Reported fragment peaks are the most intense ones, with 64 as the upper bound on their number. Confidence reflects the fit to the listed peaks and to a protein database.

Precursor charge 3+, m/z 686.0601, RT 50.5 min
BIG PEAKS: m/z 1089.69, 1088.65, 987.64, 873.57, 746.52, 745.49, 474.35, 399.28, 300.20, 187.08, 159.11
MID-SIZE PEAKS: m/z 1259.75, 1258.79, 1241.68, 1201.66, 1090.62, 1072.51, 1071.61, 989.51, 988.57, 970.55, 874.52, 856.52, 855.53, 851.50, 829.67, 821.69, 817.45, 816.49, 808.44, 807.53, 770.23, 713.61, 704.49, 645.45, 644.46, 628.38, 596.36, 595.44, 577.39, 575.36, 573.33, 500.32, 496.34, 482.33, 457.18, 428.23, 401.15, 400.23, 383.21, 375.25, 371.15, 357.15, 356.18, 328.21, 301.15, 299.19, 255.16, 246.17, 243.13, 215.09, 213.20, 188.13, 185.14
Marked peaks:
246.17: y2
375.25: y3
474.35: y4
573.33: y5
644.46: y6
745.49: y7
816.49: y8
873.57: y9
987.64: y10
1088.65: y11
1201.66: y12
1258.79: y13
829.67: y17++
187.08: b2
300.20: b3
399.28: b4
500.32: b5
855.53: b9
970.55: y10-NH3
1071.61: y11-NH3
1241.68: y13-NH3
482.33: b5-H2O
595.44: b6-H2O
159.11: a2
596.36: b6-H2O M+1
645.45: y6 M+1
746.52: y7 M+1
874.52: y9 M+1
988.57: y10 M+1
1072.51: y11-NH3 M+1
1089.69: y11 M+1
Interpretation: SVIVTLGQGITNGATAVVEVK
Probability correct: 0.99
Modified residues: none
Elemental formula: C90H158N24O30
Calculated monoisotopic mass: 2055.1576 Da
Share of listed intensity explained: 65%
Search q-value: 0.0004
Protein match: SLH domain-containing protein (Ccel_3398, B8I1Q1)
Position in protein: 283-303
Precursor neutral mass: 2055.158 Da
Order not fixed by the main ion series: S1-V2, L6-Q8, V20-K21

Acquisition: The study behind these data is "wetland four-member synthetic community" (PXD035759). Recorded for this sample: organism: Ruminiclostridium cellulolyticum + Desulfovibrio vulgaris + Methanospirillum hungatei + Methanosaeta concilii; strain: H10 + Hildenborough + JF-1 + GP6; material: cells (quad-culture cell pellet); medium: modified VM medium with 10 g/L cellulose. Proteins were cut into peptides with trypsin. Recorded with HCD fragmentation (instrument: LTQ Orbitrap Elite). Fragments were measured at unit resolution, so match them within 0.5 m/z.